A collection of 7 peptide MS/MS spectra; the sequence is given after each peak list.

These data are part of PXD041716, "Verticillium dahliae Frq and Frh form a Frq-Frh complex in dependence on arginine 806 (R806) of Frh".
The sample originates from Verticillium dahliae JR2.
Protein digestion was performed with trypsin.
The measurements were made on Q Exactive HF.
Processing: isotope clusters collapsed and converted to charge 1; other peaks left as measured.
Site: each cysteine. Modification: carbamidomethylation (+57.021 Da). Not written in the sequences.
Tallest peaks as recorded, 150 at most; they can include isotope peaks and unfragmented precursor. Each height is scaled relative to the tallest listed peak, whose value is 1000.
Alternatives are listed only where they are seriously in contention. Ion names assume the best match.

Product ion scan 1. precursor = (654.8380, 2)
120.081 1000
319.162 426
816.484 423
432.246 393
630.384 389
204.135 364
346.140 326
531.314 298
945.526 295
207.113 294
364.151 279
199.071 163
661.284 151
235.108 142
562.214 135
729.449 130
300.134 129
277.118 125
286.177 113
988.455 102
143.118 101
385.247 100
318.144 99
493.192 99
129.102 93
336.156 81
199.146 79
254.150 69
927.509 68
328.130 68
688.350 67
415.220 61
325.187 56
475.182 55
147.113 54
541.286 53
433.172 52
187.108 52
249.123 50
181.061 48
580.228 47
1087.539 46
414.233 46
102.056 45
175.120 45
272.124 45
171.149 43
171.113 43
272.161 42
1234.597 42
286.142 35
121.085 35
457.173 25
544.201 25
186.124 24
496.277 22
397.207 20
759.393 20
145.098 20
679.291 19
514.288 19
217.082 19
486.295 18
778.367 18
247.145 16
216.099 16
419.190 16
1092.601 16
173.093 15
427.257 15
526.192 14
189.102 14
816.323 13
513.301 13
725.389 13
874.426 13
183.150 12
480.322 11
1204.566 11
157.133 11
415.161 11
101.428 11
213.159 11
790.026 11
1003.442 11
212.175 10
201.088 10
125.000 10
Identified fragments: a1+ (102.056), immonium F (120.081), immonium F 13C (121.085), y1-H2O+ (129.102), y1+ (147.113), VV-CO internal (171.149), y2-H2O+ (186.124), y2-NH3+ (187.108), b2-H2O+ (199.071), VV internal (199.146), y2+ (204.135), SF-CO internal (207.113), VI internal (213.159), b2+ (217.082), SF internal (235.108), FE-CO internal (249.123), FE internal (277.118), IDG internal (286.142), SVV internal (286.177), y3+ (319.162), a3+ (336.156), b3-H2O+ (346.140), b3+ (364.151), SVVV internal (385.247), y4-H2O+ (414.233), y4-NH3+ (415.220), VVID internal (427.257), y4+ (432.246), b4-H2O+ (475.182), b4+ (493.192), y5-H2O+ (513.301), y5-NH3+ (514.288), y5+ (531.314), b5-H2O+ (562.214), b5+ (580.228), y6+ (630.384), b6-H2O+ (661.284), b6+ (679.291), y7+ (729.449), b7+ (778.367), y8+ (816.484), y9-H2O+ (927.509), y9+ (945.526), b10-H2O+ (1087.539), y10+ (1092.601)
Proposed sequence: [Acetyl]-SSFESVVVIDGK
ID confidence: 99%
Chemical formula: C58H93N13O21; Matched intensity: 82%; Backbone bonds with an ion: 10 of 11; Observed mass: 1307.661 Da

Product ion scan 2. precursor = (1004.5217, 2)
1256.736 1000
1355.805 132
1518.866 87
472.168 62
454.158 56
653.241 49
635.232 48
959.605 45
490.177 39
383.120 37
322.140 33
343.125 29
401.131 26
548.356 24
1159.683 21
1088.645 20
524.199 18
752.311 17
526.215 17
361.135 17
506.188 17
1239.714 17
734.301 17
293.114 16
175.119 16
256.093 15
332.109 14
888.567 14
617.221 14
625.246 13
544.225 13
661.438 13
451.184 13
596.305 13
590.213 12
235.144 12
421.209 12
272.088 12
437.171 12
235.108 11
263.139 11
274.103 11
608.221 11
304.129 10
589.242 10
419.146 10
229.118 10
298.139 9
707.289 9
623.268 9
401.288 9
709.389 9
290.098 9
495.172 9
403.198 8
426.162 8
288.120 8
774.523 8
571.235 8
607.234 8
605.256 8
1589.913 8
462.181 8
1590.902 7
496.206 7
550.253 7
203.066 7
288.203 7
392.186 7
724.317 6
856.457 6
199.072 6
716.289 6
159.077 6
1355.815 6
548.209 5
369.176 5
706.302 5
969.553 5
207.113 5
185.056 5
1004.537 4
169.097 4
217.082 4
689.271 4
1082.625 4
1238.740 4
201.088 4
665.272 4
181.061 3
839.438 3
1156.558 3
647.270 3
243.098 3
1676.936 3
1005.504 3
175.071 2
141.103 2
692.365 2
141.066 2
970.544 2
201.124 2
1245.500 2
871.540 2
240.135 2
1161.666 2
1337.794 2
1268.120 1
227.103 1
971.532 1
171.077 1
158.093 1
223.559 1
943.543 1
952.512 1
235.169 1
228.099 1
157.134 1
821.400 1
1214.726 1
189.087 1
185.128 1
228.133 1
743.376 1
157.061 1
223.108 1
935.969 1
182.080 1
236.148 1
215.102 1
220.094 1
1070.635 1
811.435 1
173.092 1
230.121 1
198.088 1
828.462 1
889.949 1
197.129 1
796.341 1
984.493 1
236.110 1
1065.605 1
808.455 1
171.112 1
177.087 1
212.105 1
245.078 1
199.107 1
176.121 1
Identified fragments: SA-H2O internal (141.066), PA-CO internal (141.103), y1-NH3+ (158.093), SA internal (159.077), PA internal (169.097), AE-CO internal (173.092), SD-CO internal (175.071), y1+ (175.119), y1+ 13C (176.121), SD-H2O internal (185.056), a2+ (189.087), VP internal (197.129), b2-H2O+ (199.072), AE internal (201.088), SD internal (203.066), AY-CO internal (207.113), b2+ (217.082), NL internal (228.133), AY internal (235.108), YV-CO internal (235.144), AY internal 13C (236.110), YV-CO internal 13C (236.148), DSA-H2O internal (256.093), YV internal (263.139), SDS-H2O internal (272.088), DSA internal (274.103), y2+ (288.203), SDS internal (290.098), PAE internal (298.139), SAY-H2O internal (304.129), SAY internal (322.140), b3+ (332.109), SDSA internal (361.135), PAEA internal (369.176), b4-H2O+ (401.131), y3+ (401.288), SAYV internal (421.209), a5+ (462.181), b5-H2O+ (472.168), b5+ (490.177), y4+ (548.356), PAEANL internal (596.305), a6+ (625.246), b6-H2O+ (635.232), b6+ (653.241), y5+ (661.438), a7+ (724.317), b7-H2O+ (734.301), b7+ (752.311), y6+ (774.523), y7-NH3+ (871.540), y7+ (888.567), y8+ (959.605), y9-H2O+ (1070.635), y9+ (1088.645), y10+ (1159.683), y11-NH3+ (1239.714), y11+ (1256.736), y12-H2O+ (1337.794), y12+ (1355.805), y13+ (1518.866), y14+ (1589.913), y15+ (1676.936)
Proposed sequence: ESDSAYVPAEANLIFLIR
ID confidence: 99%
Chemical formula: C91H142N22O29; Matched intensity: 79%; Backbone bonds with an ion: 16 of 17; Observed mass: 2007.029 Da

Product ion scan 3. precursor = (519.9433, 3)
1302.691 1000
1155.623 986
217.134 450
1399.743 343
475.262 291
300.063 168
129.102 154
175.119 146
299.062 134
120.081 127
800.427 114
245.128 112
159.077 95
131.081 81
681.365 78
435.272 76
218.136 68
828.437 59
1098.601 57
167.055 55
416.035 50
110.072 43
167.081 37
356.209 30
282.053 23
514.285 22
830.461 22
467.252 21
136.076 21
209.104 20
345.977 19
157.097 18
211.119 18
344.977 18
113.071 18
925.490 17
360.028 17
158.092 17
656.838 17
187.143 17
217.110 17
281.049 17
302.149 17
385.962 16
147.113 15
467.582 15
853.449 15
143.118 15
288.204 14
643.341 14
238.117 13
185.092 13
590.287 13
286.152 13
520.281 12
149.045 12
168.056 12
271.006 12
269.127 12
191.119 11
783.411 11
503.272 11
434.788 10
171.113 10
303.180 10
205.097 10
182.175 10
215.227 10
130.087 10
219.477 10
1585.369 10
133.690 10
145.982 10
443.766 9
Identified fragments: immonium F (120.081), a2+ (131.081), SP-CO internal (157.097), y1-NH3+ (158.092), b2+ (159.077), SP-H2O internal (167.081), y1+ (175.119), SP internal (185.092), FG internal (205.097), PF-CO internal (217.134), PF-CO internal 13C (218.136), b3-H2O+ (238.117), PF internal (245.128), y2-NH3+ (286.152), PFG internal (302.149), y2+ (303.180), y13+++ (467.252), y13+++ 13C (467.582), y4+ (475.262), y9++ (514.285), y5+ (590.287), y12-NH3++ (643.341), y7+ (800.427), y10+ (1098.601), y11+ (1155.623), y12+ (1302.691), y13+ (1399.743)
Proposed sequence: ASPFGAARPIDTAQR
ID confidence: 99%
Chemical formula: C67H108N22O21; Matched intensity: 75%; Backbone bonds with an ion: 10 of 14; Observed mass: 1556.808 Da

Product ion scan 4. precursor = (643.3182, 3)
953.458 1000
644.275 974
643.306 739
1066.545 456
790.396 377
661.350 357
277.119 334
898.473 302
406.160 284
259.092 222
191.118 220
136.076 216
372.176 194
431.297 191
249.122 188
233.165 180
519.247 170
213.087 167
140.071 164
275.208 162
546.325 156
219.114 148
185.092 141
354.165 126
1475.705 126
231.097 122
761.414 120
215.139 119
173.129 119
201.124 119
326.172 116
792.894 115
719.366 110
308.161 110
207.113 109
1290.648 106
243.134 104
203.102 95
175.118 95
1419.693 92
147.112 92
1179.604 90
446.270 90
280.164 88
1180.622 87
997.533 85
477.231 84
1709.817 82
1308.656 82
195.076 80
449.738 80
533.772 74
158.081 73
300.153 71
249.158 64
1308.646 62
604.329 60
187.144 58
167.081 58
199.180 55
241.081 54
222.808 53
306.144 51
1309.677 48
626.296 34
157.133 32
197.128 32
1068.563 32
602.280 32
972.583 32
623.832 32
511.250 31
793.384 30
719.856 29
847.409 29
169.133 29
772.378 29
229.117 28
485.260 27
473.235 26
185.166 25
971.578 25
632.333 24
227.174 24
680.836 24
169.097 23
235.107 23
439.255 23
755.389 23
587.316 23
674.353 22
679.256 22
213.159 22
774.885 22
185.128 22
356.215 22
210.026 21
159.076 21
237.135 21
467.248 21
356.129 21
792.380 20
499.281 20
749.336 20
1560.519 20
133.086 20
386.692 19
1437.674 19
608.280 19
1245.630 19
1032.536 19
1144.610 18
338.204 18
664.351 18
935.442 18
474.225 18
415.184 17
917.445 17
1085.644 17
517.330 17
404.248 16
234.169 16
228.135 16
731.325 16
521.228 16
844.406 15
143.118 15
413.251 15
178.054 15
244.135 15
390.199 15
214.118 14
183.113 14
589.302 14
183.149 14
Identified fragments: immonium Y (136.076), y1+ (147.112), TL-CO internal (187.144), TL-H2O internal (197.128), LL-CO internal (199.180), a2+ (203.102), b2-H2O+ (213.087), TL internal (215.139), LL internal (227.174), b2+ (231.097), EE-H2O internal (241.081), EL internal (243.134), EL internal 13C (244.135), FE-CO internal (249.122), EE internal (259.092), y2+ (275.208), FE internal (277.119), b3-H2O+ (326.172), ELL-H2O internal (338.204), EEL-H2O internal (354.165), ELL internal (356.215), EEL internal (372.176), y7-H2O++ (386.692), LFE internal (390.199), FEE internal (406.160), y4+ (431.297), b4-H2O+ (473.235), y8++ (477.231), EELL internal (485.260), LFEE internal (519.247), y9++ (533.772), y5+ (546.325), b5-H2O+ (602.280), y6+ (661.350), y12++ (719.366), b6-H2O+ (731.325), b6+ (749.336), y7-H2O+ (772.378), y7+ (790.396), y13++ (792.894), b7-H2O+ (844.406), y8-H2O+ (935.442), y8+ (953.458), y9+ (1066.545), y11-H2O+ (1290.648), y11+ (1308.656), y12-H2O+ (1419.693)
Proposed sequence: ETLFEELLYEDDGVKK
ID confidence: 90%
Chemical formula: C87H134N18O31; Matched intensity: 51%; Backbone bonds with an ion: 13 of 15; Observed mass: 1926.933 Da

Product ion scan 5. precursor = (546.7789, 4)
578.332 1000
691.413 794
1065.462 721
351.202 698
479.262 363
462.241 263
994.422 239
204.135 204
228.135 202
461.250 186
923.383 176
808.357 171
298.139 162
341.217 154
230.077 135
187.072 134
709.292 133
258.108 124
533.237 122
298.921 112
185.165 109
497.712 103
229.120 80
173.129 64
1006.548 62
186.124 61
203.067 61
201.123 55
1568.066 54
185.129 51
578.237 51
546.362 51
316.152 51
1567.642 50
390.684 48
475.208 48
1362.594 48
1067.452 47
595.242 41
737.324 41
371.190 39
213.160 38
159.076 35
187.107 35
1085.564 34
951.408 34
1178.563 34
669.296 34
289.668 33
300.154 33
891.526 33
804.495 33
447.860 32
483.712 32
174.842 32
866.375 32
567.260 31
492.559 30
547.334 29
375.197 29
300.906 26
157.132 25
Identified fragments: AL-CO internal (157.132), DA-CO internal (159.076), SL-CO internal (173.129), AL internal (185.129), LV-CO internal (185.165), y2-H2O+ (186.124), DA internal (187.072), y2-NH3+ (187.107), SL internal (201.123), DS internal (203.067), y2+ (204.135), LV internal (213.160), QV internal (228.135), LD internal (229.120), b3+ (230.077), DAA internal (258.108), y5++ (289.668), LDS-H2O internal (298.139), ALD internal (300.154), LDS internal (316.152), LVQ internal (341.217), y3+ (351.202), DAAL internal (371.190), y4-H2O+ (461.250), y4-NH3+ (462.241), y4+ (479.262), b10++ (497.712), b11++ (533.237), y5+ (578.332), y6+ (691.413), b7+ (709.292), y7+ (804.495), b8+ (808.357), y8+ (891.526), b9+ (923.383), b10+ (994.422), y9+ (1006.548), b11+ (1065.462), b12+ (1178.563), b14-H2O+ (1362.594)
Proposed sequence: GGDVDHQVDAALDSLLVQFGK
ID confidence: 99%
Chemical formula: C95H150N26O33; Matched intensity: 88%; Backbone bonds with an ion: 14 of 20; Observed mass: 2183.086 Da

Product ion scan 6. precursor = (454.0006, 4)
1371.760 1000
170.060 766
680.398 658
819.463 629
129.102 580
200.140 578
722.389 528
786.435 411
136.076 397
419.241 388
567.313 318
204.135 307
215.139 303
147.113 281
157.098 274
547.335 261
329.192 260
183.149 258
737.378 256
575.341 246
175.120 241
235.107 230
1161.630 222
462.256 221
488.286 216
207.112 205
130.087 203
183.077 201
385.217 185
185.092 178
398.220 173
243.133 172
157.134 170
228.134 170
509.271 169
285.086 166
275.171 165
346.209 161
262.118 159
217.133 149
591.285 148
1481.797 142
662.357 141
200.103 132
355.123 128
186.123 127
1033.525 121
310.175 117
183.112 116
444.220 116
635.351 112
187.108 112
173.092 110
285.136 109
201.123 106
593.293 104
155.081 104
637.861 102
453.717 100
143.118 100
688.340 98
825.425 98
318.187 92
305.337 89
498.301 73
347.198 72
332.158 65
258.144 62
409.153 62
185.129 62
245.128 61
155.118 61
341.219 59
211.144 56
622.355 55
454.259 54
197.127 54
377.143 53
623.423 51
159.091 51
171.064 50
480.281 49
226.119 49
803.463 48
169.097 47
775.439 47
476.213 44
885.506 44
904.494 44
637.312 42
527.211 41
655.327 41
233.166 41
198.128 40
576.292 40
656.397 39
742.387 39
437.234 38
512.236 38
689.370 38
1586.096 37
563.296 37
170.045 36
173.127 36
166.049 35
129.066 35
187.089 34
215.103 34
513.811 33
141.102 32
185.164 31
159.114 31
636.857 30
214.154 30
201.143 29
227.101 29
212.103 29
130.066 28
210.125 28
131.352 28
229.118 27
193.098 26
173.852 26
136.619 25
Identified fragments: y1+ (175.120), y3++ (210.125), a2+ (215.139), b2+ (243.133), y3+ (419.241), y4+ (547.335), y14+++ (567.313), b6-NH3+ (635.351), y10++ (637.861), y5+ (662.357), b12-NH3++ (689.370), y6+ (775.439), y7+ (904.494), y8+ (1033.525), y9+ (1161.630), y11+ (1371.760), y12-H2O+ (1481.797)
Proposed sequence: LEAQPLKEELDKPFR
ID confidence: 99%
Chemical formula: C82H133N21O25; Matched intensity: 21%; Backbone bonds with an ion: 12 of 14; Observed mass: 1811.973 Da

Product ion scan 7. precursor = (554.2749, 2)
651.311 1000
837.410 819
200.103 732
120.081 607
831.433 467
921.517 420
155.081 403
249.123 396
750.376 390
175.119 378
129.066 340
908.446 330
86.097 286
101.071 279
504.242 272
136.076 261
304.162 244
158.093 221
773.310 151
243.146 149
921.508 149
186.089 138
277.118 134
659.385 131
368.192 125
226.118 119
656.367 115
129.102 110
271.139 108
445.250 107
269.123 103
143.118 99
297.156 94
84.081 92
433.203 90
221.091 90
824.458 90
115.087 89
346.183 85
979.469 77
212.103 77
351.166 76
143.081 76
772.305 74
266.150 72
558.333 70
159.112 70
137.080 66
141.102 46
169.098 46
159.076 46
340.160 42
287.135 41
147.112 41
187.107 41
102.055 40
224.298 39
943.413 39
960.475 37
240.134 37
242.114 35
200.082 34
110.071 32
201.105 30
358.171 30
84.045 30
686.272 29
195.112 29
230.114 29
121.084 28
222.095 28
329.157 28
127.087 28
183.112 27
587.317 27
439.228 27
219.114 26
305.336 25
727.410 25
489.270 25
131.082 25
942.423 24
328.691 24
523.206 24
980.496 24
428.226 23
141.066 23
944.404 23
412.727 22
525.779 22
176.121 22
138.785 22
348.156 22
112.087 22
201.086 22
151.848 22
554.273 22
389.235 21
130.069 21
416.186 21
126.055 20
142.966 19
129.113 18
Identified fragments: immonium E-H2O (84.045), a2+ (101.071), immonium E (102.055), immonium R-NH3 (112.087), AA-CO internal (115.087), immonium F (120.081), immonium F 13C (121.084), b2+ (129.066), immonium R (129.113), b2+ 13C (130.069), AS-CO internal (131.082), AS-H2O internal (141.066), AA internal (143.081), y1-NH3+ (158.093), AS internal (159.076), SV-CO internal (159.112), SV-H2O internal (169.098), y1+ (175.119), y1+ 13C (176.121), SV internal (187.107), b3+ (200.103), AE internal (201.086), b3+ 13C (201.105), AAS-H2O internal (212.103), FA internal (219.114), AAS internal (230.114), a4+ (243.146), b4+ (271.139), y2-NH3+ (287.135), y2+ (304.162), b5-H2O+ (340.160), FAE internal (348.156), b5+ (358.171), y3+ (433.203), b6-H2O+ (439.228), y4+ (504.242), parent++ (554.273), y5+ (651.311), y6+ (750.376), y7+ (837.410), y8+ (908.446)
Proposed sequence: GAAASVFAEER
ID confidence: 99%
Chemical formula: C47H74N14O17; Matched intensity: 56%; Backbone bonds with an ion: 9 of 10; Observed mass: 1106.535 Da